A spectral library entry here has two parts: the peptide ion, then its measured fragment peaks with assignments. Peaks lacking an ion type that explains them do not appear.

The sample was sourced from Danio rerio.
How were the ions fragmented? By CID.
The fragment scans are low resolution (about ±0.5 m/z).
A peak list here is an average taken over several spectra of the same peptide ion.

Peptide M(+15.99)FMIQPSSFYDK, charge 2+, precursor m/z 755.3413
295.00 133 b2
398.20 62 a3
426.20 238 b3
539.20 203 b4
540.20 55 b4 M+1
572.40 48 y4
650.40 59 b5-NH3
667.40 101 b5
736.40 204 a6
843.40 999 y7
844.40 456 y7 M+1
953.60 55 y8-H2O
954.40 222 y8-NH3
955.40 122 y8-NH3 M+1
971.40 193 y8
1084.60 120 y9
1085.60 144 b9
1086.60 56 b9 M+1
1215.80 74 y10
P(correct): 98%

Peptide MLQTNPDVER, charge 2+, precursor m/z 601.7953
304.20 78 y2
373.20 85 b3
374.20 21 b3 M+1
456.20 41 b4-H2O
470.80 318 y8-H2O++
479.80 198 y8++
570.40 171 b5-H2O
588.40 296 b5
589.40 93 b5 M+1
592.80 583 prec-H2O++
615.40 999 y5
616.40 327 y5 M+1
729.40 203 y6
730.40 58 y6 M+1
830.60 270 y7
831.40 139 y7 M+1
958.40 110 y8
959.40 52 y8 M+1
P(correct): 99%

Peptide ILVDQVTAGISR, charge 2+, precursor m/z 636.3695
199.20 117 a2
227.20 139 b2
262.00 203 y2
326.20 90 b3
375.20 159 y3
432.40 559 y4
433.20 137 y4 M+1
441.40 102 b4
503.40 331 y5
504.40 110 y5 M+1
552.40 87 b5-NH3
569.40 122 b5
604.40 999 y6
605.40 274 y6 M+1
627.40 180 prec-H2O++
668.40 143 b6
703.60 299 y7
704.40 122 y7 M+1
831.60 150 y8
840.60 191 b8
841.40 110 b8 M+1
897.60 109 b9
946.40 351 y9
947.60 158 y9 M+1
993.60 155 b10-NH3
1010.60 255 b10
1045.60 412 y10
1046.60 240 y10 M+1
P(correct): 99%

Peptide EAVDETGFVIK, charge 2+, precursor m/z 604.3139
201.00 109 b2
260.20 274 y2
282.20 140 b3-H2O or y5++
359.20 315 y3
397.20 218 b4-H2O
445.80 104 y8-H2O++
504.40 215 y9++
506.40 214 y4
526.20 229 b5-H2O
544.40 102 b5
563.40 831 y5
595.40 494 prec-H2O++
627.20 391 b6-H2O
628.20 175 b6-H2O M+1
664.40 999 y6
665.40 337 y6 M+1
702.20 109 b7
775.40 117 y7-H2O
793.40 352 y7
794.40 150 y7 M+1
849.40 149 b8
890.40 85 y8-H2O
908.40 635 y8
909.60 306 y8 M+1
930.40 316 b9-H2O
931.40 207 b9-H2O M+1
948.40 89 b9
1007.60 204 y9
P(correct): 99%